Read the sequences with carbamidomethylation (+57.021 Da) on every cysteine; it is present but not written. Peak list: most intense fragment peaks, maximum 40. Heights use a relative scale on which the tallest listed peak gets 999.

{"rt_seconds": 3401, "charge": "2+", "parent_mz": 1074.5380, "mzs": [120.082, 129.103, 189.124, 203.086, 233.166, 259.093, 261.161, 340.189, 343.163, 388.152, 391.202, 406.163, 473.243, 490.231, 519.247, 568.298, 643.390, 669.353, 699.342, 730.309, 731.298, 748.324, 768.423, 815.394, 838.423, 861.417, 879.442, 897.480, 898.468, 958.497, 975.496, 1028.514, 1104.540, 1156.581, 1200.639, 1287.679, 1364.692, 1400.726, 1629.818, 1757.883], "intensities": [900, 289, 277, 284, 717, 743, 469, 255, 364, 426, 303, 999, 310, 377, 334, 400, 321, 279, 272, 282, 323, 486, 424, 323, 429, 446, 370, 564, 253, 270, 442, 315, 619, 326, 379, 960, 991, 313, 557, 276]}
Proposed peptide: EEFINDISGGKPLEVEMAGI (prob. 0.99)
Modifications: none; Precursor error: +7.4 ppm; From protein: Activating signal cointegrator 1 complex subunit 1 (ASCC1, Q8N9N2); Location: 233-252; Species: Homo sapiens; Order not fixed by the main ion series: N5-D6, G9-K11, P12-L13, E14-E16, M17-A18, G19-I20
Peak labels: 120.08 [immonium F] | 189.12 [y2] | 203.09 [internal-MA] | 233.17 [internal-FI-CO] | 259.09 [b2] | 261.16 [internal-FI] | 340.19 [internal-PLE] | 343.16 [internal-IND] | 388.15 [b3-H2O] | 391.20 [y4] | 406.16 [b3] | 490.23 [internal-FIND] | 519.25 [b4] | 568.30 [internal-PLEVE] | 699.34 [internal-PLEVEM] | 730.31 [b6-H2O] | 731.30 [b6-NH3] | 748.32 [b6] | 861.42 [b7] | 879.44 [b16++] | 958.50 [y9] | 1200.64 [y12] | 1287.68 [y13] | 1400.73 [b13] | 1629.82 [y16] | 1757.88 [b16]

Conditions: The sample comes from Homo sapiens. Which fragmentation method? HCD.